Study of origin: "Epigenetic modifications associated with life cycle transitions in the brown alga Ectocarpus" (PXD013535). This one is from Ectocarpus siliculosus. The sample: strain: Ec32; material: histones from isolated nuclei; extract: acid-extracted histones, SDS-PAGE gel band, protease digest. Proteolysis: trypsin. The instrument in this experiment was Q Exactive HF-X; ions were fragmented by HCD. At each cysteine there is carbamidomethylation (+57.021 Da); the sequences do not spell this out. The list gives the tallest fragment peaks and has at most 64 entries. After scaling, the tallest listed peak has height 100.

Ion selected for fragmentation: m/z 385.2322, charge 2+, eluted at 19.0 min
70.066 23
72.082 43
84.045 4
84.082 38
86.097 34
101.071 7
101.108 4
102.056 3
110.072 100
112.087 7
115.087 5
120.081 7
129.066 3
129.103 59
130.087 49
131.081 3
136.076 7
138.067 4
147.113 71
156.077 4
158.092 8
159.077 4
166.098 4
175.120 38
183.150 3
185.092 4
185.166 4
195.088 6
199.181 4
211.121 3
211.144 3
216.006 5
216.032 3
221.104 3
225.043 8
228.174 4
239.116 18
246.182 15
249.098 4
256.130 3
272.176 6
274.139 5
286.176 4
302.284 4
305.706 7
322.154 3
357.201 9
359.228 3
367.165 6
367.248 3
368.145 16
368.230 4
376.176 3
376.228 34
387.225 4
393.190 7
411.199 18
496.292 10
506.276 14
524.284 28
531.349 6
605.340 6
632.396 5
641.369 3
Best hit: HTTALVK, 98%
PTMs: none
Monoisotopic mass: 768.4494 Da
Mass error: +0.6 ppm
Intensity explained: 70%
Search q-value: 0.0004
Source protein: Sorting nexin 1 (SNX1, D8LM83)
Peak identities: V immonium = 72.082, K-NH3 immonium = 84.082, L/I immonium = 86.097, K immonium = 101.108, H immonium = 110.072, y1-H2O = 129.103, y1-NH3 = 130.087, y1 = 147.113, a2 = 211.121, b2-H2O = 221.104, b2 = 239.116, y2 = 246.182, int TTA-H2O = 256.130, int TTA = 274.139, int TAL = 286.176, b3-H2O = 322.154, parent-H2O^2 = 376.228, int TTAL = 387.225, b4-H2O = 393.190, b4 = 411.199, a5 = 496.292, b5-H2O = 506.276, b5 = 524.284, y5 = 531.349, b6-H2O = 605.340, y6 = 632.396